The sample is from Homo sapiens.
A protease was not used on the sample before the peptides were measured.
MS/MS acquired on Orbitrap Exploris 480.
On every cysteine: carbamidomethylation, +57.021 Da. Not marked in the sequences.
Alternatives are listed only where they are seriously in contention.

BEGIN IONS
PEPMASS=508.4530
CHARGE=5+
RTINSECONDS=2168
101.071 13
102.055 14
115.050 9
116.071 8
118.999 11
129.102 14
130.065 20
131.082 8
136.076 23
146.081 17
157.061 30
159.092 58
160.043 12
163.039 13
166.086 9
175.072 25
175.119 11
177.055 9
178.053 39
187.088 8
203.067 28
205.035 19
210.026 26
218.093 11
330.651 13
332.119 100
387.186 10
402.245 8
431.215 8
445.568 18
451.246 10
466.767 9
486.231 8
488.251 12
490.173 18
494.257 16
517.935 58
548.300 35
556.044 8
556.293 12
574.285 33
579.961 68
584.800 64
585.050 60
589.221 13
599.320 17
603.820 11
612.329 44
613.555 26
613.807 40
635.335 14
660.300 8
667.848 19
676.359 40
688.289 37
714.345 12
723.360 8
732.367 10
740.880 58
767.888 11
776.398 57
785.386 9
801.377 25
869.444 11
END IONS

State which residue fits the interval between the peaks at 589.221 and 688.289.
Observed difference: 99.068. Matching residue: valine (V). Residue mass: 99.068.

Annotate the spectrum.
imm. Q (101.071), imm. E (102.055), imm. Y (136.076), imm. W (159.092), a2 (175.072), y1 (175.119), b2 (203.067), internal EKE (387.186), y6++ (402.245), y10+++ (451.246), y7++ (466.767), internal DDRV (486.231), y11+++ (494.257), y12+++ (517.935), y8++ (548.300), y13+++ (579.961), b5 (589.221), y9-NH3++ (603.820), y9++ (612.329), a6 (660.300), y10-NH3++ (667.848), y10++ (676.359), b6 (688.289), y11-NH3++ (732.367), y11++ (740.880), y12-NH3++ (767.888), y12++ (776.398), b7 (801.377), y13++ (869.444)

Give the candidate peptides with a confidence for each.
SDDDRVIWAEQQYEKERSKR, 99%

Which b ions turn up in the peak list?
b2, b5, b6 and b7.

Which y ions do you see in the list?
y1, y6, y7, y8, y9, y10, y11, y12 and y13.

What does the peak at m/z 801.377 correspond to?
Peak at m/z 801.377, assigned b7: the first 7 residues (SDDDRVI), charge 1+.